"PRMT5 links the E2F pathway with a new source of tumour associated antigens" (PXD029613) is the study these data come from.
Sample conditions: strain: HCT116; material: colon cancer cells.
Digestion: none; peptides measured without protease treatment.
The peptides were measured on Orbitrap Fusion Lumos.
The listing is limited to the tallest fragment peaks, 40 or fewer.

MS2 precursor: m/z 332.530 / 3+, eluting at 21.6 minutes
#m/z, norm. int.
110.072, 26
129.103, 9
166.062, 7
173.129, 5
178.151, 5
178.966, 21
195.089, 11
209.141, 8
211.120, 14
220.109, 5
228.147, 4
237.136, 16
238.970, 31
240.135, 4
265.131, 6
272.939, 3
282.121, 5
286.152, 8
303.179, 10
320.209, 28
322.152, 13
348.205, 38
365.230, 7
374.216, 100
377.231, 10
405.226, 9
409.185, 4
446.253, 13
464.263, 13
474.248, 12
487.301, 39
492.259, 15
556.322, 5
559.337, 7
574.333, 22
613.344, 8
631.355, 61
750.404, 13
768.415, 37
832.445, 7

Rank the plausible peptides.
KVHGSLARAG, 99%

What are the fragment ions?
110.07 is H immonium | 195.09 is internal HG | 209.14 is internal VH-CO | 228.15 is internal AR | 237.14 is internal VH | 282.12 is internal HGS | 286.15 is y3-NH3 | 303.18 is y3 | 348.21 is b3-NH3 | 365.23 is b3 | 374.22 is y4 | 405.23 is b4-NH3 | 487.30 is y5 | 492.26 is b5-NH3 | 556.32 is y6-H2O | 574.33 is y6 | 613.34 is y7-H2O | 631.36 is y7 | 750.40 is y8-H2O | 768.42 is y8

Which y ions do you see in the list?
y3, y4, y5, y6, y7 and y8.

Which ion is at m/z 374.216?
The ion y4 gives the peak at m/z 374.216; it corresponds to the last 4 residues (ARAG), charge 1+.

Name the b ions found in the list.
b3.